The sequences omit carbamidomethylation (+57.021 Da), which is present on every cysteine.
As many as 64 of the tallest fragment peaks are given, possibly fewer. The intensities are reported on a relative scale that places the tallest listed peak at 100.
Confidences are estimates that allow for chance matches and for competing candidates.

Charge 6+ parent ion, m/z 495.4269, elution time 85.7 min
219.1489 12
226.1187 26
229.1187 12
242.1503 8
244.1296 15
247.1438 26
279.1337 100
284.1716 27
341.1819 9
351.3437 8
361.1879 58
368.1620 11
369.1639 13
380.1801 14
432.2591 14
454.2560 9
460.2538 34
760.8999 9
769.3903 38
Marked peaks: y2 +HK at 284.1716, y7++ at 454.2560, y13++ at 769.3903, b2 +VF at 247.1438, b3 +N at 361.1879, b4 +V at 460.2538, a2 at 219.1489, a4 at 432.2591, internal-QP at 226.1187, internal-ID at 229.1187, internal-DK at 244.1296, internal-DKP at 341.1819
Candidate: VFNVLGDTIDLDKPFAEDAERQPIHK - 0.60
Measured neutral mass: 2966.518 Da

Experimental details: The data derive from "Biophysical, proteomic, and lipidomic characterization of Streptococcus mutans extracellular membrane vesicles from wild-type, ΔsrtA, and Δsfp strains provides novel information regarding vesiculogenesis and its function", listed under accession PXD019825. Sample organism: Streptococcus mutans serotype C. Sample conditions: material: cytoplasmic membrane; medium: Terleckyj defined medium; genotype: srtA deletion. Proteins were digested with trypsin. The mass spectrometer was Q Exactive HF.